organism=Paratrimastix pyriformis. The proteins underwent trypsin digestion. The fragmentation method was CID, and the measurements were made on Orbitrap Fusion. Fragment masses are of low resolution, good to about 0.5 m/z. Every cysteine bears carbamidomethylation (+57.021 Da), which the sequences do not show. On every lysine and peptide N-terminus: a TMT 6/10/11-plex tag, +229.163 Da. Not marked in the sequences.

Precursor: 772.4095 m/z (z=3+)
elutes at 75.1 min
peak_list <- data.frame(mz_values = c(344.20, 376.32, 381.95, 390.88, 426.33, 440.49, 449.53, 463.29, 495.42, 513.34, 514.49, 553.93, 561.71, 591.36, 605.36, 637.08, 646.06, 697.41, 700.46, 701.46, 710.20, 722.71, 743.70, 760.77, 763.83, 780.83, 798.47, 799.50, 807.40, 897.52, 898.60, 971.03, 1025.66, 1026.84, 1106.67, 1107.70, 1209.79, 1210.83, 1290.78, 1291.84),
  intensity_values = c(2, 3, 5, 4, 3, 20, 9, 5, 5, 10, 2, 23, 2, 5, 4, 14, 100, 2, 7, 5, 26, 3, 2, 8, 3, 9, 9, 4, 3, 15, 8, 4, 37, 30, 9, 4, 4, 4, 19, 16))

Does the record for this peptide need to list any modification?
No, none to report.

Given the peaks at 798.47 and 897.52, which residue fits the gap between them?
The observed gap, 99.05, agrees with the residue mass of valine (V), 99.07.

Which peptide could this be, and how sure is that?
PVSPSTVQPSPSDSEQSK
How sure: 0.99

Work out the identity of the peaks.
376.32 [y1] | 463.29 [y2] | 591.36 [y3] | 807.40 [y5] | 1106.67 [y8] | 553.93 [y8^2] | 1290.78 [y10] | 646.06 [y10^2] | 710.20 [y11^2] | 426.33 [b2] | 513.34 [b3] | 697.41 [b5] | 798.47 [b6] | 897.52 [b7] | 449.53 [b7^2] | 1025.66 [b8] | 1209.79 [b10] | 605.36 [b10^2] | 637.08 [y10-H2O^2] | 495.42 [b3-H2O] | 514.49 [b3 13C] | 799.50 [b6 13C] | 898.60 [b7 13C] | 1026.84 [b8 13C] | 1107.70 [y8 13C] | 1291.84 [y10 13C]

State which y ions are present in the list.
y1, y2, y3, y5, y8, y10 and y11.